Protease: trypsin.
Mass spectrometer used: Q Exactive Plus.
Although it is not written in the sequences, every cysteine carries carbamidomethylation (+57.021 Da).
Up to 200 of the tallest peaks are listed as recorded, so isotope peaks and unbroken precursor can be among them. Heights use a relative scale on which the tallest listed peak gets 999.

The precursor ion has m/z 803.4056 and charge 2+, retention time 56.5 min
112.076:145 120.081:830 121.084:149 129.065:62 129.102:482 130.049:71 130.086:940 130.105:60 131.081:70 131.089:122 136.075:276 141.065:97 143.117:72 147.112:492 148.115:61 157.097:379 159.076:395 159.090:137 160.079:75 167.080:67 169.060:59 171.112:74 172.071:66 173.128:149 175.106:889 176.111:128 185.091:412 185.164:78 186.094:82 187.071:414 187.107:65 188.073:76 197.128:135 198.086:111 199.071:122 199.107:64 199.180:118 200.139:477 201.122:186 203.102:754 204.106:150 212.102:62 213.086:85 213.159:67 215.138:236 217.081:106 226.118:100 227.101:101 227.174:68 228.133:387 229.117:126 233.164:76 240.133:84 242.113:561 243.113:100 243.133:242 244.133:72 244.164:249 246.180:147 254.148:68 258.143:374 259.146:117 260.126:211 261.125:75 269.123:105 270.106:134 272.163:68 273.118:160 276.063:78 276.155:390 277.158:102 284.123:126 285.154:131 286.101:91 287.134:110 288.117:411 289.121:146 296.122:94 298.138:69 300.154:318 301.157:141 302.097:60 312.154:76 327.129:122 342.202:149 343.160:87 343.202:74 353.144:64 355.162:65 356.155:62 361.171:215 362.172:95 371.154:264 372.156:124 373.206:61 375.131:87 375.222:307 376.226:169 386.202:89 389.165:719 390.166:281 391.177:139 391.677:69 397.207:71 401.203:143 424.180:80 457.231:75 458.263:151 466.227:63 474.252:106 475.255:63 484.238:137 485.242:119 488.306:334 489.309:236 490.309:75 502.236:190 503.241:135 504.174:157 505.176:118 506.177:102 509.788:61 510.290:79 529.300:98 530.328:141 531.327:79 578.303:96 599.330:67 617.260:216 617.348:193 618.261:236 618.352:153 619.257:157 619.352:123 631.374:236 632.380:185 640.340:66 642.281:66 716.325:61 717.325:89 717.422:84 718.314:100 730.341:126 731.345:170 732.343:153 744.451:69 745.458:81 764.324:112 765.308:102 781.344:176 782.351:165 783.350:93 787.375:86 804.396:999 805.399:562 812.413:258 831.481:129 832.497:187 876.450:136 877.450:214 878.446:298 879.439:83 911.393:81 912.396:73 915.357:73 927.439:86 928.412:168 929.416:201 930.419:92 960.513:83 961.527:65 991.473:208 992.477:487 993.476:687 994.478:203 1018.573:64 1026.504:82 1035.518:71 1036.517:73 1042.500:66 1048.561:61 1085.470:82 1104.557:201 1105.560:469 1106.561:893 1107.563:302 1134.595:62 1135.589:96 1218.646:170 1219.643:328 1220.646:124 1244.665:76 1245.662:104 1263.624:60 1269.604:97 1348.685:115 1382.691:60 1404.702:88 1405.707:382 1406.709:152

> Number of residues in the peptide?
14 residues long.

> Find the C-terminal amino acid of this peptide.
Lysine (K).

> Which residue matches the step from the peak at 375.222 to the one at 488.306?
Peak-to-peak difference 113.084; matches leucine or isoleucine (L/I), residue mass 113.084.

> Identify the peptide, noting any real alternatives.
TTGEILDCVELVEK (almost certain, 99%)

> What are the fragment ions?
y1-H2O (129.102) | y1-NH3 (130.086) | y1-H2O isotope (130.105) | y1-NH3 isotope (131.089) | y1 (147.112) | y1 isotope (148.115) | a2 (175.106) | a2 isotope (176.111) | b2-H2O (185.091) | b2-H2O isotope (186.094) | b2 (203.102) | b2 isotope (204.106) | b3-H2O (242.113) | b3-H2O isotope (243.113) | y2-H2O (258.143) | y2-H2O isotope (259.146) | b3 (260.126) | internal TGE-H2O (270.106) | y2 (276.155) | y2 isotope (277.158) | internal TGE (288.117) | internal TGE isotope (289.121) | internal GEI (300.154) | internal GEI isotope (301.157) | internal ILD (342.202) | internal ILD isotope (343.202) | a4 (361.171) | a4 isotope (362.172) | b4-H2O (371.154) | b4-H2O isotope (372.156) | internal DCV (375.131) | y3 (375.222) | y3 isotope (376.226) | b4 (389.165) | b4 isotope (390.166) | internal TGEI (401.203) | b5-H2O (484.238) | y4 (488.306) | internal DCVE (504.174) | y5 (617.348) | y5 isotope (618.352) | y5 2nd isotope (619.352) | y7 (876.450) | y8 (991.473) | y9 (1104.557)

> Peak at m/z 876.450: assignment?
The annotation at m/z 876.450 is y7, which stands for the last 7 residues (CVELVEK), charge 1+.